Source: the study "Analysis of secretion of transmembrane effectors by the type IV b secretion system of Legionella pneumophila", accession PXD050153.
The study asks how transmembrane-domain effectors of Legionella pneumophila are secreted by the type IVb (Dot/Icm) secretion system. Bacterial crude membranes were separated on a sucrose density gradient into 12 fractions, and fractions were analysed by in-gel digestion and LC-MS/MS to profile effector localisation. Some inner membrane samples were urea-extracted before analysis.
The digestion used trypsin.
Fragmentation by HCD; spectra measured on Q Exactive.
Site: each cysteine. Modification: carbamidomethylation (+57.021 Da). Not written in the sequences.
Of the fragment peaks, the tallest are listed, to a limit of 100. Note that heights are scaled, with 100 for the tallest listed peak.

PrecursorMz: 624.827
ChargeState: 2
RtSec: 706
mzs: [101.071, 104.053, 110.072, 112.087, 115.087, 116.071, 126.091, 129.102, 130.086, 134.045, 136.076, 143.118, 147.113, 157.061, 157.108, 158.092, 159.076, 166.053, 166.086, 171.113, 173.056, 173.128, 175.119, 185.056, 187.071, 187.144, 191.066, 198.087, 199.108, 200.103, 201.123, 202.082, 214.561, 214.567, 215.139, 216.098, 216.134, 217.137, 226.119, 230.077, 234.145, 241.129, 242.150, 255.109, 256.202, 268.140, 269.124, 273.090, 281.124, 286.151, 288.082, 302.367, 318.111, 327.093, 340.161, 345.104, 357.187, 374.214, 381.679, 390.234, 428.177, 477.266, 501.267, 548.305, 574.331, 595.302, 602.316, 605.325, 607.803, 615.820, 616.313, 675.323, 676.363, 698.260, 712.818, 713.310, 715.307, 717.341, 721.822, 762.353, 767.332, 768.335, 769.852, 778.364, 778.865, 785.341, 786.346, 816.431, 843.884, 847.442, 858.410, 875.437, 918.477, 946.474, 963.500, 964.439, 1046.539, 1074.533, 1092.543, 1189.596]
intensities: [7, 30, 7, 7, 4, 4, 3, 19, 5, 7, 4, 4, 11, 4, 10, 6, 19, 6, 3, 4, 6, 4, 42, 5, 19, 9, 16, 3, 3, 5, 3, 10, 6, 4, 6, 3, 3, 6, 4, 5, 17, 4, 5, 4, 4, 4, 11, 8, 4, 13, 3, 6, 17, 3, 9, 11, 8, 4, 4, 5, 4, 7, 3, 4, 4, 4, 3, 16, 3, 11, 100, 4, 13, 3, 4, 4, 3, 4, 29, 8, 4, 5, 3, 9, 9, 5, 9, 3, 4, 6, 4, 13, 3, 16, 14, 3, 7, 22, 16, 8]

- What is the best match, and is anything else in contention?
  REFQNSIAQR, 99%

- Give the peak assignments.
  - Q immonium, 101.071
- R-NH3 immonium, 112.087
- y1-H2O, 157.108
- y1-NH3, 158.092
- y1, 175.119
- b2-H2O, 268.140
- b2-NH3, 269.124
- b2, 286.151
- y3-NH3, 357.187
- y3, 374.214
- b6++, 381.679
- y5, 574.331
- parent-H2O++, 615.820
- parent-NH3++, 616.313
- b5, 675.323
- b6, 762.353
- y7, 816.431
- a7, 847.442
- b7-NH3, 858.410
- b7, 875.437
- a8, 918.477
- b8, 946.474
- y8, 963.500
- a9, 1046.539
- b9, 1074.533
- y9, 1092.543

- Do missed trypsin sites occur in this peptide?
  The sequence shows 1: after R1.